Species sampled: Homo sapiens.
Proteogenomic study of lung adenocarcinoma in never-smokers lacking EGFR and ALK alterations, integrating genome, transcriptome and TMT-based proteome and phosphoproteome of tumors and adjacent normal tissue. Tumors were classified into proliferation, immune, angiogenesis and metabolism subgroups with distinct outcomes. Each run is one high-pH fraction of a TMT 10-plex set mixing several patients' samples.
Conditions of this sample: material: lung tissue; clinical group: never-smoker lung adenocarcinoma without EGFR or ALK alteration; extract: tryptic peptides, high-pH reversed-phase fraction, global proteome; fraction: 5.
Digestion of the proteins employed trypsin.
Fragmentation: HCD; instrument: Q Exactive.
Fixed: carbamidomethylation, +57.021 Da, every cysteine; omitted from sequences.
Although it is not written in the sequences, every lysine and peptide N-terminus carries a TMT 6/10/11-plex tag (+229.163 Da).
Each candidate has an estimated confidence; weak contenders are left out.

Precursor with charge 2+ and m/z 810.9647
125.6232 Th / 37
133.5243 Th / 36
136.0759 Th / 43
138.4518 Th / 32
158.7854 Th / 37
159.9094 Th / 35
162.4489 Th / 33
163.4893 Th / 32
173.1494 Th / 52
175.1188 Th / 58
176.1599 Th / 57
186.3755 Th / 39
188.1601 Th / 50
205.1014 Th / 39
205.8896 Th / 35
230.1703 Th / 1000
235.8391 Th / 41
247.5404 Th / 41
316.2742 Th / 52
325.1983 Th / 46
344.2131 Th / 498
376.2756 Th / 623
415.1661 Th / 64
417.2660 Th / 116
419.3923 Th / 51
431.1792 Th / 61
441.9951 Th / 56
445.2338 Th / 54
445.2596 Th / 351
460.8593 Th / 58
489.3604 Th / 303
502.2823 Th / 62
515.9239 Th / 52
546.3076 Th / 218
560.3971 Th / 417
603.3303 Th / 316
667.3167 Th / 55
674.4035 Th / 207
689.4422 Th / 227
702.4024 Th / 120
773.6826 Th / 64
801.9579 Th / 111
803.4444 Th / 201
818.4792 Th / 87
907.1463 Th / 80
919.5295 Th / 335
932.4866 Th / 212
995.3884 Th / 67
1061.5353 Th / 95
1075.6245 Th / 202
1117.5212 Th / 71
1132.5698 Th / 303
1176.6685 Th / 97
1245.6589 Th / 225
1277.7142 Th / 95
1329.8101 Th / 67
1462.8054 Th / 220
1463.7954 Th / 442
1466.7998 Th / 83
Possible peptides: {"NTTGVTEEALK": 0.99}
PTMs: only the fixed ones | Calculated mass: 1619.9136 Da | Explained intensity: 73% | Protein: Spectrin alpha chain, non-erythrocytic 1 (SPTAN1, Q13813) | Location: 2316-2326 | Protein's organism: Homo sapiens | Precursor neutral mass: 1619.915 Da | Order not shown by the fragments: none
Fragment matches:
230.17 intact tag
376.28 y1
344.21 b1
560.40 y3
445.26 b2
919.53 y6
603.33 b4
489.36 y2
1132.57 b9
689.44 y4
1245.66 b10
546.31 b3
932.49 b7
674.40 a5
1075.62 y8
803.44 b6
702.40 b5
417.27 a2
801.96 p-18^2+
1176.67 y9
1061.54 b8
1277.71 y10
818.48 y5
431.18 int TEEA